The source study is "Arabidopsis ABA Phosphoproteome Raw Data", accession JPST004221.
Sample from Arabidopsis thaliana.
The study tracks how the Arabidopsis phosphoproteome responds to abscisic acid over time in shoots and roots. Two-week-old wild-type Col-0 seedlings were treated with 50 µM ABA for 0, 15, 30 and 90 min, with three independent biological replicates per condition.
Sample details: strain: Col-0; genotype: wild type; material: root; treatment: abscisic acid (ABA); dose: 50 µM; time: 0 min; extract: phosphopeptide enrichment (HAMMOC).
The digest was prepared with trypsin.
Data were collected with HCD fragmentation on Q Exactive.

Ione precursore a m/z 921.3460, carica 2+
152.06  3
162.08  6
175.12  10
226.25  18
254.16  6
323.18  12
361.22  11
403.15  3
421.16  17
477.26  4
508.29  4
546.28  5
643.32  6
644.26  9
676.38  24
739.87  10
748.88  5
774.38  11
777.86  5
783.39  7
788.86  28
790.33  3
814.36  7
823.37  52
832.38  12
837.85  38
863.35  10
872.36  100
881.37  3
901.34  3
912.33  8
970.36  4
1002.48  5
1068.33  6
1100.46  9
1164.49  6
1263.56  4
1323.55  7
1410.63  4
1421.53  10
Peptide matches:
1. S[Phospho]PRPGS[Phospho]PC[Carbamidomethyl]S[Phospho]PAFSVR	very strong, 99%
Monoisotopic mass: 1840.6770 Da; Matched intensity: 63%; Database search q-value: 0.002; Observed mass: 1840.677 Da
Assigned peaks:
y(1)+ 175.12
int. PR 254.16
b(3)-H3PO4+ 323.18
y(3)+ 361.22
b(3)-H2O+ 403.15
b(3)+ 421.16
b(5)-H3PO4+ 477.26
y(4)+ 508.29
b(6)-H3PO4+ 644.26
y(6)+ 676.38
y(14)-H3PO4++ 788.86
y(14)++ 837.85
precursor-H3PO4++ 872.36
b(8)-H3PO4+ 901.34
precursor-H2O++ 912.33
y(9)-H3PO4+ 1002.48
b(9)-H3PO4+ 1068.33
y(9)+ 1100.46
y(12)-H3PO4+ 1323.55
y(12)+ 1421.53